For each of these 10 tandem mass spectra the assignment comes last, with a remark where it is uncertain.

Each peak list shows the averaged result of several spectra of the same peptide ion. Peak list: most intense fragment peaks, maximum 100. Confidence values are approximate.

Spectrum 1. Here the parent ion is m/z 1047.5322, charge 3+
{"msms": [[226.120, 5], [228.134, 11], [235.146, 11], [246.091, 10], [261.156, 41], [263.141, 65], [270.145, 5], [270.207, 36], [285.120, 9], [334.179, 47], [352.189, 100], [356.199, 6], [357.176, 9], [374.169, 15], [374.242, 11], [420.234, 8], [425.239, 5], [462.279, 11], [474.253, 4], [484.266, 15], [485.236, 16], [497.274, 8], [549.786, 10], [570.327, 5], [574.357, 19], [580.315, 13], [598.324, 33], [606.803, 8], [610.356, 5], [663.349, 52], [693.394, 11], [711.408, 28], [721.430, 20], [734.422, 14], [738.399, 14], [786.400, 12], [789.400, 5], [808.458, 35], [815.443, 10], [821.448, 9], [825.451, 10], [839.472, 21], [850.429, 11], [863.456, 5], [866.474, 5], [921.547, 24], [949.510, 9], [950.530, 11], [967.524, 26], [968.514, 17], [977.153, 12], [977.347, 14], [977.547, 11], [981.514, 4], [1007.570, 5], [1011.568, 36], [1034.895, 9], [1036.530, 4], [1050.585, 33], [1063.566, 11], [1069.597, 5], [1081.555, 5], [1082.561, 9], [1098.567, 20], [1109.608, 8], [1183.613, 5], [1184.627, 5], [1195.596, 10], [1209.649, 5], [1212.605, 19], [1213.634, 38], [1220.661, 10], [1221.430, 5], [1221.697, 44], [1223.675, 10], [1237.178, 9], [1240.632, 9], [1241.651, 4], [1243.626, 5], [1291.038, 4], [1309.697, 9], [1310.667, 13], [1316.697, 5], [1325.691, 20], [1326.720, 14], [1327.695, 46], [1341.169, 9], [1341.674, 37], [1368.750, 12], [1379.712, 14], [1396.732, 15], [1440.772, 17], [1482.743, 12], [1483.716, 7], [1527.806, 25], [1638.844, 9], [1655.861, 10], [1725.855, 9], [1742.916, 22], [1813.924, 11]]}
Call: TPASGALLQQMN[Deamidated]LASQ[Deamidated]SLNYELSFISINK
Match confidence: fairly high
PTMs: deamidation on N12 and deamidation on Q16; Backbone bonds with an ion: 19 of 28; From protein: Sigma-E factor regulatory protein RseB (rseB, P0AFX9); Position in protein: 24-52
Fragment ions:
y2: 261.16
y3: 374.24
y5: 574.36
y6: 721.43
y7: 808.46
y8: 921.55
y9: 1050.59
y11: 1327.70
y12: 1440.77
y13: 1527.81
y27+++: 981.51
b3: 270.15
b4: 357.18
b6: 485.24
b7: 598.32
b8: 711.41
b9: 839.47
b10: 967.52
b11: 1098.57
b18: 1813.92
y11-NH3: 1310.67
y14-H2O: 1638.84
y15-H2O: 1725.86
y15-H2O++: 863.46
b7-H2O: 580.32
b8-H2O: 693.39
b9-H2O: 821.45
b10-H2O: 949.51
b11-NH3: 1081.56
b12-H2O: 1195.60
b14-H2O: 1379.71
a7: 570.33
internal PASGAL: 497.27
b10 isotope: 968.51

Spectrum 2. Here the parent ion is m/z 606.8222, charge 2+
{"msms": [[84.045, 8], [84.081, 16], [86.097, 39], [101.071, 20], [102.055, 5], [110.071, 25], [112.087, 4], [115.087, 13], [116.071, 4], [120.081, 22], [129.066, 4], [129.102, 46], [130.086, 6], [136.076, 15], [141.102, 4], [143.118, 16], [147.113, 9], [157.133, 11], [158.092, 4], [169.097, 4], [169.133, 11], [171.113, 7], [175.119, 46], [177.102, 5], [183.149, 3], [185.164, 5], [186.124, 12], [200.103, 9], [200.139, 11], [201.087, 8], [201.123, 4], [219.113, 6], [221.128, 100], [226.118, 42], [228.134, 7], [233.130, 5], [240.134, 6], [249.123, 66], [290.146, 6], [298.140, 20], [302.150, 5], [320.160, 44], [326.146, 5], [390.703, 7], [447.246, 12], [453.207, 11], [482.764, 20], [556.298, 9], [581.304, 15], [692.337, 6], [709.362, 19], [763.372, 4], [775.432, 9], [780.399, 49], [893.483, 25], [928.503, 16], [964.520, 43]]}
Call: TFALAQKYDR
Match confidence: high
PTMs: none; Backbone bonds with an ion: 9 of 9; From protein: Cytosine deaminase (codA, P25524); Position in protein: 201-210
Fragment ions:
y1: 175.12
y2: 290.15
y3: 453.21
y4: 581.30
y5: 709.36
y6: 780.40
y6++: 390.70
y7: 893.48
y7++: 447.25
y8: 964.52
y8++: 482.76
y9++: 556.30
b2: 249.12
b3: 320.16
y1-NH3: 158.09
y5-NH3: 692.34
y6-NH3: 763.37
b3-H2O: 302.15
a2: 221.13
internal AQ: 200.10
internal FA: 219.11
immonium Q-NH3: 84.05
immonium K-NH3: 84.08
immonium L/I: 86.10
immonium Q: 101.07
immonium R-NH3: 112.09
immonium F: 120.08
immonium Y: 136.08

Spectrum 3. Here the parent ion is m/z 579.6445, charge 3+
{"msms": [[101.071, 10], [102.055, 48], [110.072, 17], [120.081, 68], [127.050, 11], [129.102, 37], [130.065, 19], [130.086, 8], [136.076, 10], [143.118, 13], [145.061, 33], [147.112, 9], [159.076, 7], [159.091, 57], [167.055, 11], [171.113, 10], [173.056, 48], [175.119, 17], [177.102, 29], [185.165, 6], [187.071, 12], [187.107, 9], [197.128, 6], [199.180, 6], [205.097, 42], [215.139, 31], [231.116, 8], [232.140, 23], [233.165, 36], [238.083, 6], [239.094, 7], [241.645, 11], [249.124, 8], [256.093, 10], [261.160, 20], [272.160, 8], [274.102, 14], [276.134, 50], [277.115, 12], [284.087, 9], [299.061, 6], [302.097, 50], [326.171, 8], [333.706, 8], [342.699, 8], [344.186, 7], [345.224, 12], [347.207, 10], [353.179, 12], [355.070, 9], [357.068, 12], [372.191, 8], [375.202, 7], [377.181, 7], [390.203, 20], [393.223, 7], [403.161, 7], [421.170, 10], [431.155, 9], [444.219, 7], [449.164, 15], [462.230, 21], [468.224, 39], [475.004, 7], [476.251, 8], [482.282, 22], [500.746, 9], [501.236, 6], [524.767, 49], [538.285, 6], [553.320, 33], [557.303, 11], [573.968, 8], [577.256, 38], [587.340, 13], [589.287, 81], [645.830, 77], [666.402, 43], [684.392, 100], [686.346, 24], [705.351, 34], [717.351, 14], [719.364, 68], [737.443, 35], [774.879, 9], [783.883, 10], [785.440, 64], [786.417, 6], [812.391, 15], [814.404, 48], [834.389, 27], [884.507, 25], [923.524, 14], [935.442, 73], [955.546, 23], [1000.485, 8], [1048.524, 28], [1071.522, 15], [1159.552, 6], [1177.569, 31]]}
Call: TRGELEQWALAHGLR
Match confidence: high
PTMs: none; Backbone bonds with an ion: 10 of 14
Fragment ions:
y1: 175.12
y3: 345.22
y4: 482.28
y4++: 241.65
y5: 553.32
y6: 666.40
y6++: 333.71
y7: 737.44
y8: 923.52
b4: 444.22
b5: 557.30
b6: 686.35
b7: 814.40
b8: 1000.49
b8++: 500.75
b9: 1071.52
a7: 786.42
parent-NH3+++: 573.97
immonium Q: 101.07
immonium E: 102.06
immonium H: 110.07
immonium W: 159.09

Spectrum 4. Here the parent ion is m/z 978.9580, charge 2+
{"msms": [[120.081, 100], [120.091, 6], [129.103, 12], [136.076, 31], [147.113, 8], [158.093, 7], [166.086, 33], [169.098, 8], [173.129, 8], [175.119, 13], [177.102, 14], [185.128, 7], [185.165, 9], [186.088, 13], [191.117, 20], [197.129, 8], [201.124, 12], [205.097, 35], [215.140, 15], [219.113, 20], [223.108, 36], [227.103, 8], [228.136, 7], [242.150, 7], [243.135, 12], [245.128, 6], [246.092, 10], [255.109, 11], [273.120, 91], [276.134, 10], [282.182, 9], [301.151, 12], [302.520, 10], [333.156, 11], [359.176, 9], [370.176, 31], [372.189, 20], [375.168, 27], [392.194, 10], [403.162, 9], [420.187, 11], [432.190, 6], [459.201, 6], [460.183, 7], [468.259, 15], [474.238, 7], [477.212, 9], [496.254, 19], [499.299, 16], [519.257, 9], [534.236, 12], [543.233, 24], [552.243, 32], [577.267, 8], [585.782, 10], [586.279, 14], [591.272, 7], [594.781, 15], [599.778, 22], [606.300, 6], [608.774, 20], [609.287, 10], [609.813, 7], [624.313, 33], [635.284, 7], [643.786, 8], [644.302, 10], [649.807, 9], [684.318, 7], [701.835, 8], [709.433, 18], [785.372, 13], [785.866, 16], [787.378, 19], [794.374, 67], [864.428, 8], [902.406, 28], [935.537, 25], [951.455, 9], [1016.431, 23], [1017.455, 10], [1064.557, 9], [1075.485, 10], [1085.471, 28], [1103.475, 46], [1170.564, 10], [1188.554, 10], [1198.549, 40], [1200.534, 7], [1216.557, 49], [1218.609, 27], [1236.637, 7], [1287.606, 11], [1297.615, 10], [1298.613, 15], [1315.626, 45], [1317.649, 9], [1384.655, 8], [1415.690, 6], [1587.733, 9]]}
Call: STLGHQYDNSLVSNAFGF
Match confidence: high
PTMs: none; Backbone bonds with an ion: 12 of 17; From protein: Agmatinase (speB, P60651); Position in protein: 2-19
Fragment ions:
y1: 166.09
y2: 223.11
y3: 370.18
b5: 496.25
b6: 624.31
b7: 787.38
b8: 902.41
b9: 1016.43
b10: 1103.48
b10++: 552.24
b11: 1216.56
b11++: 608.77
b12: 1315.63
b13++: 701.84
b15: 1587.73
b15++: 794.37
y2-H2O: 205.10
b6-H2O: 606.30
b10-H2O: 1085.47
b10-H2O++: 543.23
b11-H2O: 1198.55
b11-H2O++: 599.78
b12-H2O: 1297.62
b12-NH3: 1298.61
b12-NH3++: 649.81
b13-H2O: 1384.66
b15-H2O++: 785.37
b15-NH3++: 785.87
a5: 468.26
a10: 1075.49
a11: 1188.55
internal NA-CO: 158.09
internal SL-CO: 173.13
internal NA: 186.09
internal AF-CO: 191.12
internal TL-H2O: 197.13
internal SL: 201.12
internal TL: 215.14
internal AF: 219.11
internal SNA-H2O: 255.11
internal SNA: 273.12
internal AFG: 276.13
internal VSN: 301.15
internal NAF: 333.16
internal VSNA: 372.19
internal SNAF: 420.19
immonium F: 120.08
immonium Y: 136.08

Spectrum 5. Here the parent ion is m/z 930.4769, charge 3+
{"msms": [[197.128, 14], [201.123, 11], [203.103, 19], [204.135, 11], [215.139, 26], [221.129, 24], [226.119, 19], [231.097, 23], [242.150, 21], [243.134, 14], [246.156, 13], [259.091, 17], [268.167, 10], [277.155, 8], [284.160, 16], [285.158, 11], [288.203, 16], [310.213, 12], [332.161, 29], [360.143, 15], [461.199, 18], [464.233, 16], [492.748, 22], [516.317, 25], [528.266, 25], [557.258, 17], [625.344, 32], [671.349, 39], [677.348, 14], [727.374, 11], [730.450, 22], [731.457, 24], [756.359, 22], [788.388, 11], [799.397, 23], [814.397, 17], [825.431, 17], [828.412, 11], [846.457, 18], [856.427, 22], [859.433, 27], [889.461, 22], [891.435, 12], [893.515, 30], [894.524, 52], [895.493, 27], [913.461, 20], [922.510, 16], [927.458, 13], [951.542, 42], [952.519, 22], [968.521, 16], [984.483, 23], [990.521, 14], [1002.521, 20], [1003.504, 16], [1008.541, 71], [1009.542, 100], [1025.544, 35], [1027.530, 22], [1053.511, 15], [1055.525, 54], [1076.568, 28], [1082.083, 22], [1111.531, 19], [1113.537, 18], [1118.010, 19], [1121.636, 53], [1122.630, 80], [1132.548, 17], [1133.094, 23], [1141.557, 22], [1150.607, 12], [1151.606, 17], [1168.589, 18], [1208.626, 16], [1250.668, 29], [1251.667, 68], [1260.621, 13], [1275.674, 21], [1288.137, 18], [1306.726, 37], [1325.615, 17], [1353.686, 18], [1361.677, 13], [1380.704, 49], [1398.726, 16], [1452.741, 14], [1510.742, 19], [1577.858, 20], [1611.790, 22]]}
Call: TIC[Carbamidomethyl]DHLAVLRPDVWLMIGHC[Carbamidomethyl]GGLR
Match confidence: fairly high
PTMs: carbamidomethylation on C3 and carbamidomethylation on C20; Backbone bonds with an ion: 9 of 23; From protein: AMP nucleosidase (amn, P0AE12); Position in protein: 287-310
Fragment ions:
y2: 288.20
y7: 756.36
y10: 1113.54
y12: 1398.73
y18++: 1025.54
y19++: 1082.08
y20++: 1150.61
y22++: 1288.14
b2: 215.14
b15++: 895.49
b2-H2O: 197.13
b17-H2O++: 1008.54

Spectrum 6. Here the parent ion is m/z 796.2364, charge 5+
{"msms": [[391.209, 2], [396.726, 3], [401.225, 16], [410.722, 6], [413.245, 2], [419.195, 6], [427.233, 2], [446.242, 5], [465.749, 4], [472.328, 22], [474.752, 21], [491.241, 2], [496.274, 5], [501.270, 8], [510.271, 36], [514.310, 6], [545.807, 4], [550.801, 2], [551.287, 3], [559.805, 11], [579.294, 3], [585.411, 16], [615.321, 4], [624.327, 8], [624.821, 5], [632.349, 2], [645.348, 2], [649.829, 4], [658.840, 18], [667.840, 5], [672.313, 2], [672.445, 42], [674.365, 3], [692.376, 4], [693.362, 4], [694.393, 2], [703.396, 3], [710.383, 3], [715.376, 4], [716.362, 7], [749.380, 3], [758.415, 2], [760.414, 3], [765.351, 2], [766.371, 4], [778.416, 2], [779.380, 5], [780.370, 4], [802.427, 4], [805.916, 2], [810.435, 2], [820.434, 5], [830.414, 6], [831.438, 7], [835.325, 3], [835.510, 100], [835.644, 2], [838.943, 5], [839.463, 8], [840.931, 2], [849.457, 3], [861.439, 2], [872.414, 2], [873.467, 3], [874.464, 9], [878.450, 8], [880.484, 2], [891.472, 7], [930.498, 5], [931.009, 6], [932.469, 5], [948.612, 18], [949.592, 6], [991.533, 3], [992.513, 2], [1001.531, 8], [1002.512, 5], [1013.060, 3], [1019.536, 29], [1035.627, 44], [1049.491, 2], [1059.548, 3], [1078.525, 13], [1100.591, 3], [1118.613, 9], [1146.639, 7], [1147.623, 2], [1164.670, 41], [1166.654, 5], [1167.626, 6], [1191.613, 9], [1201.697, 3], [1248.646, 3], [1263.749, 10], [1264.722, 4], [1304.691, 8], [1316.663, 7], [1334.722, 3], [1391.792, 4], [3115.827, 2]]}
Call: TIFGEAASRVLVSSTKSMTGHLLGAAGAVESIYSILALR
Match confidence: fairly high
PTMs: none; Backbone bonds with an ion: 9 of 38; From protein: 3-oxoacyl-[acyl-carrier-protein] synthase 2 (fabF, P0AAI5); Position in protein: 321-359
Fragment ions:
y4: 472.33
y5: 585.41
y6: 672.45
y7: 835.51
y9: 1035.63
y10: 1164.67
y11: 1263.75
y13: 1391.79
b15++: 760.41
b4-H2O: 401.23

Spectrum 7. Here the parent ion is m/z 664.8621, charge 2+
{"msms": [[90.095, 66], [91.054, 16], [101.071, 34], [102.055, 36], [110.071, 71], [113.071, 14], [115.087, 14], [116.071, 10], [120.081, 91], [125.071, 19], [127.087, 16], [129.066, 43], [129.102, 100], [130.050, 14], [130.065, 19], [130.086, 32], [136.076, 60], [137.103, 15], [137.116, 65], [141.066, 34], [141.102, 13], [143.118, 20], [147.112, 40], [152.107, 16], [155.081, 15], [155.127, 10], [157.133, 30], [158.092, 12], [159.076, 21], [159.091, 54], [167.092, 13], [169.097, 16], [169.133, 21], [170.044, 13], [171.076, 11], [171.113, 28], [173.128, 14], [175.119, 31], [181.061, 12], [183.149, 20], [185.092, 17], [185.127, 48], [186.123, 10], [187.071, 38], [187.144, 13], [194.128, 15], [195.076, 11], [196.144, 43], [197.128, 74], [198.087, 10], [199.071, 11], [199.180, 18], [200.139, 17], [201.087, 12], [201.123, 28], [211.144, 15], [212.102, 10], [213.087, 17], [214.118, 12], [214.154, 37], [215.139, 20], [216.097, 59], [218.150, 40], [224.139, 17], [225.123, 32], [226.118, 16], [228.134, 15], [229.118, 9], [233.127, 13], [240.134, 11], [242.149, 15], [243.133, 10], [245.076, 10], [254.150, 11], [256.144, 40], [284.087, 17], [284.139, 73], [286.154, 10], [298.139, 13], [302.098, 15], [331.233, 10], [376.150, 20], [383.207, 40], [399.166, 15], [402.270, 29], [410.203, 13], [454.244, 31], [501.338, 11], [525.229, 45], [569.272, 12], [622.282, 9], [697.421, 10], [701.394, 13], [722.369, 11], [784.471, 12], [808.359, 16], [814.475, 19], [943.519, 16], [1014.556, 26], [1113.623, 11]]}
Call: TNVAELNALVER
Match confidence: fairly high
PTMs: none; Backbone bonds with an ion: 6 of 11; From protein: Bifunctional aldehyde-alcohol dehydrogenase AdhE (adhE, P0A9Q7); Position in protein: 4-15
Fragment ions:
y1: 175.12
y6: 701.39
y7: 814.48
y8: 943.52
y9: 1014.56
y10: 1113.62
b2: 216.10
y1-NH3: 158.09
y2-H2O: 286.15
b2-H2O: 198.09
b2-NH3: 199.07
b3-NH3: 298.14
immonium E: 102.06

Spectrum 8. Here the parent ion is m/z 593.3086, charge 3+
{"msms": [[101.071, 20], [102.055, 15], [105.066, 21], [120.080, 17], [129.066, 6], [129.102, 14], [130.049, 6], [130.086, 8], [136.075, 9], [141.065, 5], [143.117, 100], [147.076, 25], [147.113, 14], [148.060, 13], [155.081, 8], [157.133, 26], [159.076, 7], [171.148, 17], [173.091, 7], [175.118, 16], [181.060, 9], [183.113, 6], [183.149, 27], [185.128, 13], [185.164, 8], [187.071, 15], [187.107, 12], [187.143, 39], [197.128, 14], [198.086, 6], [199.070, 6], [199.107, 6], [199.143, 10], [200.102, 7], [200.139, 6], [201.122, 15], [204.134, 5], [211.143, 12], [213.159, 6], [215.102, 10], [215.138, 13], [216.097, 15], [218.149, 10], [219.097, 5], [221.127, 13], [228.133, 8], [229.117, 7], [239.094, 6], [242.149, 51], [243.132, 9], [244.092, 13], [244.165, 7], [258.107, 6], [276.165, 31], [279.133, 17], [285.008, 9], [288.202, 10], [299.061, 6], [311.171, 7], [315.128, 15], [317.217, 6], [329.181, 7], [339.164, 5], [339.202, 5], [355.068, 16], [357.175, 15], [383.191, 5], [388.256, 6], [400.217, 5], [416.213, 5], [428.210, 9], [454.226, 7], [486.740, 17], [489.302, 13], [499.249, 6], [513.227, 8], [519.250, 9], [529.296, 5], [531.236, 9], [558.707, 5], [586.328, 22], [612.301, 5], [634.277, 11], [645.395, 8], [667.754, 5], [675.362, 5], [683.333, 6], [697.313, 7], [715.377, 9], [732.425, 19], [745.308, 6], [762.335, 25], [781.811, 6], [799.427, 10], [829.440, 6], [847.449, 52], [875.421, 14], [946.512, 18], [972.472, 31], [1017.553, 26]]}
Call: TGM[Oxidation]ERAVAVDSGVTAVAK
Match confidence: high
PTMs: oxidation on M3; Backbone bonds with an ion: 11 of 17; From protein: DNA-directed RNA polymerase subunit beta (rpoB, P0A8V2); Position in protein: 702-719
Fragment ions:
y1: 147.11
y2: 218.15
y3: 317.22
y4: 388.26
y5: 489.30
y7: 645.40
y8: 732.43
y9: 847.45
y10: 946.51
y11: 1017.55
b2: 159.08
y1-H2O: 129.10
y1-NH3: 130.09
y2-H2O: 200.14
y2-NH3: 201.12
y9-H2O: 829.44
b2-H2O: 141.07
immonium E: 102.06

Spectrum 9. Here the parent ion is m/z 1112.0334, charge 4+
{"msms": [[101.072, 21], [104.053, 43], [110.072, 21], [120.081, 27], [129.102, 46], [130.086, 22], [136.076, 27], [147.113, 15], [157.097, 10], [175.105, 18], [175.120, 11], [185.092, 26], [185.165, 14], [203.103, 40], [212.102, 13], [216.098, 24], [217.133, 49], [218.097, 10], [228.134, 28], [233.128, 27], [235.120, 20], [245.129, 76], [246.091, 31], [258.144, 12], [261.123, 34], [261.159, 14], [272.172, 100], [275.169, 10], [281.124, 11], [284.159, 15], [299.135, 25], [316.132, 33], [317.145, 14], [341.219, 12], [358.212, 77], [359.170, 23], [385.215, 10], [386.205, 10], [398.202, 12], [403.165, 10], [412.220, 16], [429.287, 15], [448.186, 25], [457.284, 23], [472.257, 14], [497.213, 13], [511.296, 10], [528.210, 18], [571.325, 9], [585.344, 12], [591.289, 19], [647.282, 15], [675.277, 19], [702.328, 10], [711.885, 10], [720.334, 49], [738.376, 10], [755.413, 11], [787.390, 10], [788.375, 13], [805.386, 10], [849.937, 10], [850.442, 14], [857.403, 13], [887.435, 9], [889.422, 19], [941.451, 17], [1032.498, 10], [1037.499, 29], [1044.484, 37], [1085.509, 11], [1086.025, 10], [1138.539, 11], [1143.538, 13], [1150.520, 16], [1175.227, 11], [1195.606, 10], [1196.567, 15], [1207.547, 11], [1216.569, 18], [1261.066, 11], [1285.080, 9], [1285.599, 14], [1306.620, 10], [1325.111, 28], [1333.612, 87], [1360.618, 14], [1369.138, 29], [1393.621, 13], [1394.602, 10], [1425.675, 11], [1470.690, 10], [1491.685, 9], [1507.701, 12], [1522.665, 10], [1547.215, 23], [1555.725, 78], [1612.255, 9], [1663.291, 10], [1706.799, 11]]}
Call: TTMN[Deamidated]PFLVQ[Deamidated]STLPYLAPHFDQIANHHYRPAFDEGMQQK
Match confidence: medium
Competing matches: TTMN[Deamidated]PFLVQSTLPYLAPHFDQIAN[Deamidated]HHYRPAFDEGMQQK (very low)
From protein: Dipeptidyl carboxypeptidase (dcp, P24171); Position in protein: 2-39
Fragment ions for the first candidate:
y1: 147.11
y2: 275.17
y5: 591.29
y6: 720.33
y10: 1150.52
y11: 1306.62
y18++: 1085.51
y20++: 1216.57
y21++: 1285.08
y22++: 1333.61
y22+++: 889.42
y23++: 1369.14
y24++: 1425.68
y26++: 1555.73
y26+++: 1037.50
y27++: 1612.26
b2: 203.10
b20++: 1138.54
b33+++: 1285.60
y1-H2O: 129.10
y1-NH3: 130.09
y2-NH3: 258.14
y3-H2O: 385.22
y3-NH3: 386.21
y6-H2O: 702.33
y20-H2O++: 1207.55
y22-NH3++: 1325.11
y23-NH3++: 1360.62
y26-NH3++: 1547.22
b2-H2O: 185.09
b3-H2O: 316.13
b5-H2O: 528.21
b6-H2O: 675.28
b7-H2O: 788.38
b8-H2O: 887.44
a2: 175.11
internal PF-CO: 217.13
internal PY-CO: 233.13
internal PH: 235.12
internal PF: 245.13
internal PY: 261.12
internal FL: 261.16
internal PFL: 358.21
internal PFLV: 457.28
internal PHFD: 497.21
immonium Q: 101.07
immonium M: 104.05
immonium H: 110.07
immonium F: 120.08
immonium Y: 136.08
y18++ isotope: 1086.03

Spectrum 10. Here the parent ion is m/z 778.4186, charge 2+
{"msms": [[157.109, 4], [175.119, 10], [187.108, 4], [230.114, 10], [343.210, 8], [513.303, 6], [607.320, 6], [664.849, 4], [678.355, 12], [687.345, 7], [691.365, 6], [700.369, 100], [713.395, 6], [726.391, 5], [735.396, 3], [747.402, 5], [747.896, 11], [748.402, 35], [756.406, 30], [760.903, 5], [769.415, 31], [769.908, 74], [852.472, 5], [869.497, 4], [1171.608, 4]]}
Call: TQTAERPATTRPAR
Match confidence: fairly high
PTMs: none; Backbone bonds with an ion: 5 of 13
Fragment ions:
y1: 175.12
y3: 343.21
y8: 869.50
y9++: 513.30
b2: 230.11
b6: 687.35
b11++: 607.32
b13++: 691.37
y1-H2O: 157.11
y8-NH3: 852.47
parent-H2O++: 769.42
parent-NH3++: 769.91

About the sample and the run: Source organism: Escherichia coli. Fragmentation was done with HCD.